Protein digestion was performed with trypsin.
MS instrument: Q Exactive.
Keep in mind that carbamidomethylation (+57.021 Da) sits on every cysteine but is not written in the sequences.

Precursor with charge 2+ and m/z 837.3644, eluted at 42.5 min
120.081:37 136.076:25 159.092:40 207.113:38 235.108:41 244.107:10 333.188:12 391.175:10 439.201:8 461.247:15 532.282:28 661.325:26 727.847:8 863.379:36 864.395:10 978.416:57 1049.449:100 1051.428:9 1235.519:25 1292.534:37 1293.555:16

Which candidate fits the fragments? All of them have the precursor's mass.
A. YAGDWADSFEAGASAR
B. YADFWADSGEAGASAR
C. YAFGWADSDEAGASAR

YAFGWADSDEAGASAR (C).

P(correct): 0.99
Identified fragments:
| m/z | ion |
|---|---|
| 1049.449 | y_11+ |
| 978.416 | y_10+ |
| 235.108 | b_2+ |
| 159.092 | imm. W |
| 207.113 | a_2+ |
| 120.081 | imm. F |
| 1292.534 | y_13+ |
| 863.379 | y_9+ |
| 532.282 | y_6+ |
| 661.325 | y_7+ |
| 1235.519 | y_12+ |
| 136.076 | imm. Y |
| 461.247 | y_5+ |
| 333.188 | y_3+ |
| 391.175 | int(FGW) |
| 244.107 | int(GW) |
| 439.201 | b_4+ |